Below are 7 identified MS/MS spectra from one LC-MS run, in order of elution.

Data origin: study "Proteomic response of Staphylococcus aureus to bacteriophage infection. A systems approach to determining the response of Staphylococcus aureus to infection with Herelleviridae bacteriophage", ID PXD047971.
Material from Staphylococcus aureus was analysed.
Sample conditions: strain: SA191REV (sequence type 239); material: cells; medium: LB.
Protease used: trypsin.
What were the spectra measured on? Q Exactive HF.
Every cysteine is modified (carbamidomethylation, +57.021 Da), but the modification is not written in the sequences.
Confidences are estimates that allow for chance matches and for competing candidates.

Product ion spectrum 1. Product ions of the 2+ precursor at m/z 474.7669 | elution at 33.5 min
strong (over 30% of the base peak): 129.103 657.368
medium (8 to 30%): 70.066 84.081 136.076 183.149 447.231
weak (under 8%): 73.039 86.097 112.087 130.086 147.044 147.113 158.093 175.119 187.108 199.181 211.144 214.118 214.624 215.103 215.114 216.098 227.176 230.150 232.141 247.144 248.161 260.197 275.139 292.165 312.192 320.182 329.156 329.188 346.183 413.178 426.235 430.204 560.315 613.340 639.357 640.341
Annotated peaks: 70.066 is imm. P, 84.081 is imm. K-17, 86.097 is imm. L/I, 112.087 is imm. R-17, 136.076 is imm. Y, 158.093 is y1-17, 175.119 is y1, 183.149 is int(PI-28), 211.144 is int(PI), 215.114 is y2-17, 216.098 is int(TN), 232.141 is y2, 275.139 is b2-17, 292.165 is b2, 312.192 is int(PIT), 320.182 is y6-18^2, 329.156 is y3-17, 329.188 is y6^2, 346.183 is y3, 426.235 is int(PITN), 430.204 is y4-17, 447.231 is y4, 560.315 is y5, 639.357 is y6-18, 640.341 is y6-17, 657.368 is y6
Best hit: YKPITNGR
Chance of being right: 99%
Also possible: -
Monoisotopic mass: 947.5189 Da
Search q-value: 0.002
Protein: Large ribosomal subunit protein uL2 (rplB, P60431)

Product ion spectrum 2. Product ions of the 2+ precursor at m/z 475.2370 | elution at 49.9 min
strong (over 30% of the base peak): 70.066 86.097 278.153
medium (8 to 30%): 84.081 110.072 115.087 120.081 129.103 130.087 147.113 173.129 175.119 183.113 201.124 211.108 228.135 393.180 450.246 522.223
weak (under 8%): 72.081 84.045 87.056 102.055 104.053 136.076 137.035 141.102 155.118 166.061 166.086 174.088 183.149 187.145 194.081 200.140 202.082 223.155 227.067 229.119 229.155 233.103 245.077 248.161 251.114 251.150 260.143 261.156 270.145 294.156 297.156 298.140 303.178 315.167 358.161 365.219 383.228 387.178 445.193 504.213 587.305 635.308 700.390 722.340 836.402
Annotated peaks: 84.045 is imm. E-18, 84.081 is imm. K-17, 86.097 is imm. L/I, 87.056 is imm. N, 102.055 is imm. E, 104.053 is imm. M, 129.103 is y1-18, 130.087 is y1-17, 147.113 is y1, 173.129 is int(SI-28), 174.088 is int(NS-28), 183.113 is int(SI-18), 200.140 is a2, 201.124 is int(SI), 202.082 is int(NS), 211.108 is b2-17, 227.067 is int(ED-18), 228.135 is b2, 245.077 is int(ED), 260.143 is y2-18, 278.153 is y2, 297.156 is b3-18, 298.140 is b3-17, 315.167 is b3, 358.161 is int(IED), 393.180 is y3, 445.193 is int(SIED), 504.213 is y4-18, 522.223 is y4, 635.308 is y5, 722.340 is y6
Best hit: LNSIEDMK
Chance of being right: 99%
Also possible: -
Monoisotopic mass: 948.4586 Da
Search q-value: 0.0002

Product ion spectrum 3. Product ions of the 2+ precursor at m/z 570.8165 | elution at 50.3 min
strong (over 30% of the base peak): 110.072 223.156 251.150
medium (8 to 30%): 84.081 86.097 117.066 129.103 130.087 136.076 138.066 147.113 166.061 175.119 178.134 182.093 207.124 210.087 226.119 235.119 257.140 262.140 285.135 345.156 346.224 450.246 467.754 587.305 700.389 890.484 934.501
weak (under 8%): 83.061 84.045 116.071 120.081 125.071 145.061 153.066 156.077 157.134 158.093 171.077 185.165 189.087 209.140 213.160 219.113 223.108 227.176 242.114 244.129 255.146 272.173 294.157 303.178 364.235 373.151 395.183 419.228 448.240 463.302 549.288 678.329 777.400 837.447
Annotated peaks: 84.045 is imm. E-18, 84.081 is imm. K-17, 86.097 is imm. L/I, 110.072 is imm. H, 129.103 is y1-18, 130.087 is y1-17, 147.113 is y1, 171.077 is int(TS-18), 185.165 is int(LV-28), 189.087 is int(TS), 213.160 is int(LV), 223.156 is a2, 227.176 is int(LL), 244.129 is y2-18, 251.150 is b2, 262.140 is y2, 346.224 is b3-18, 364.235 is b3, 448.240 is y4, 463.302 is b4, 549.288 is y5, 678.329 is y6, 777.400 is y7, 890.484 is y8
Best hit: HLLVETSVDK
Chance of being right: 99%
Also possible: -
Monoisotopic mass: 1139.6186 Da
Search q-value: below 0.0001

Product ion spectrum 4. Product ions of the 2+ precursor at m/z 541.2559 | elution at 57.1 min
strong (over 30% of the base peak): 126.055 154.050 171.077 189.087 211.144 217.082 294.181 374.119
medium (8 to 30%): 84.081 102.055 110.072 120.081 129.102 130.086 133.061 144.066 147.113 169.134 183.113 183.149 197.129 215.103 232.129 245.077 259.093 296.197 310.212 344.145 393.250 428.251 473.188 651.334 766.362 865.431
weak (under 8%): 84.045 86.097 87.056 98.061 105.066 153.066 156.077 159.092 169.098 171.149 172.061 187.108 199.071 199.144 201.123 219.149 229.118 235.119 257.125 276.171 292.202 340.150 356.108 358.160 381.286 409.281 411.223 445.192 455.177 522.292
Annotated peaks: 84.045 is imm. E-18, 84.081 is imm. K-17, 102.055 is imm. E, 120.081 is imm. F, 129.102 is y1-18, 130.086 is y1-17, 147.113 is y1, 189.087 is a2, 199.071 is b2-18, 217.082 is b2, 276.171 is y2-18, 294.181 is y2, 340.150 is int(EEV-18), 344.145 is int(EVD), 356.108 is int(DEE-18), 358.160 is int(EEV), 374.119 is int(DEE), 393.250 is y3, 473.188 is int(EVDE), 522.292 is y4, 651.334 is y5, 766.362 is y6, 865.431 is y7
Best hit: SEVDEEVFK
Chance of being right: 99%
Also possible: -
Monoisotopic mass: 1080.4975 Da
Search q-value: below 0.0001
Protein: Asparagine--tRNA ligase (asnS, P67571)

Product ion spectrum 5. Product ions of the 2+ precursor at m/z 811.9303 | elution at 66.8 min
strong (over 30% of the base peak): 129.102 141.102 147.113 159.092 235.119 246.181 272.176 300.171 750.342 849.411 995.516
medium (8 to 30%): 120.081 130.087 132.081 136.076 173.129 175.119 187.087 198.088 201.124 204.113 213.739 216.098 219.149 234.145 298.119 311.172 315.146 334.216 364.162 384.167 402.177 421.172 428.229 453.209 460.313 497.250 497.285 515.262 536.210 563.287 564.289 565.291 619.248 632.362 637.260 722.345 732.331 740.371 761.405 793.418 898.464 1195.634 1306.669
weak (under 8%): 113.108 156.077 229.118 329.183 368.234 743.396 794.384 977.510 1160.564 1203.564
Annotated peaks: 129.102 is y1-18, 130.087 is y1-17, 147.113 is y1, 159.092 is imm. W, 173.129 is int(SL-28), 198.088 is int(QS-18), 201.124 is int(SL), 216.098 is int(QS), 235.119 is int(PH), 246.181 is y2, 272.176 is a2, 300.171 is b2, 311.172 is int(QSL-18), 315.146 is int(WQ), 329.183 is int(QSL), 364.162 is int(PHE), 384.167 is int(WQS-18), 402.177 is int(WQS), 428.229 is b3, 460.313 is y4, 497.250 is b4-18, 515.262 is b4, 536.210 is int(PHEGD), 632.362 is y6, 637.260 is int(PHEGDT), 743.396 is y7-18, 761.405 is y7, 898.464 is y8, 977.510 is y9-18, 995.516 is y9, 1195.634 is y11, 1306.669 is y12-17
Best hit: IWQSLPHEGDTIVK
Chance of being right: 99%
Also possible: -
Monoisotopic mass: 1621.8464 Da
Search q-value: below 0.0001
Protein: Valine--tRNA ligase (valS, Q931Q1)

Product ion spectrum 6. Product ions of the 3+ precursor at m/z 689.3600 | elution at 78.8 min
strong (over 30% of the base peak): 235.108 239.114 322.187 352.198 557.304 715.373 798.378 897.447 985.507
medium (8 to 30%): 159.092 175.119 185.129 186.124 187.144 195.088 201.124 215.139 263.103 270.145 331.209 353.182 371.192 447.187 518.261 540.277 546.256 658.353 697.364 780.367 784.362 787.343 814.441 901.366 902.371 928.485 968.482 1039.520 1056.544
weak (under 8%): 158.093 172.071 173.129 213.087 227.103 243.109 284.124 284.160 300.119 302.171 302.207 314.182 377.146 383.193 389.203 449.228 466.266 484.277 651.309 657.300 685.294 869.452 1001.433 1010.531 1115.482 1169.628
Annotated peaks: 158.093 is y1-17, 172.071 is int(GN), 175.119 is y1, 185.129 is int(IA), 213.087 is int(PD), 227.103 is int(PE), 235.108 is int(SF), 239.114 is b2, 243.109 is int(AGN), 284.124 is int(PEG), 300.119 is int(PDS), 314.182 is y3-17, 331.209 is y3, 352.198 is b3, 383.193 is int(PEGV), 447.187 is int(PDSF), 449.228 is b8^2, 540.277 is y5-17, 546.256 is int(PDSFV), 557.304 is y5, 651.309 is b6, 658.353 is y6, 697.364 is y7-18, 715.373 is y7, 780.367 is b7-18, 798.378 is b7, 814.441 is y8, 869.452 is a8, 897.447 is b8, 928.485 is y9, 968.482 is y10-17, 985.507 is y10, 1010.531 is b9, 1039.520 is y11-17, 1056.544 is y11, 1169.628 is y12
Best hit: THIPDSFVIAGNVGTPEGVR
Chance of being right: 99%
Also possible: -
Monoisotopic mass: 2065.0593 Da
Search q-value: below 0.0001

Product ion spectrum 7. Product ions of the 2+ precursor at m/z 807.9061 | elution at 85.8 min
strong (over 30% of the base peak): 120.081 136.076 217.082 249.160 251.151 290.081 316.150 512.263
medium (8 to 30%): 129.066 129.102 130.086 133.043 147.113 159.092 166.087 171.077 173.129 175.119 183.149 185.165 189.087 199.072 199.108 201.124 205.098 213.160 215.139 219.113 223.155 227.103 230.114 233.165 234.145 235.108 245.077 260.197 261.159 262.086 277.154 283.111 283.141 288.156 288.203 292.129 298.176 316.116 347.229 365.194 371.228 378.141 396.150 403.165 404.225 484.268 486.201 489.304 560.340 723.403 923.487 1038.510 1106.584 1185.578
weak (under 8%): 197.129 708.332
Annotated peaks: 120.081 is imm. F, 129.102 is y1-18, 130.086 is y1-17, 136.076 is imm. Y, 147.113 is y1, 189.087 is a2, 199.072 is b2-18, 217.082 is b2, 260.197 is y2, 288.156 is a3, 316.116 is int(DEA), 316.150 is b3, 371.228 is y3-17, 489.304 is y4, 560.340 is y5, 723.403 is y6, 923.487 is y8, 1038.510 is y9, 1185.578 is y10
Best hit: TDVLFDEAYATQIK selected as M+1
Chance of being right: 90%
Also possible: -
Monoisotopic mass: 1612.7985 Da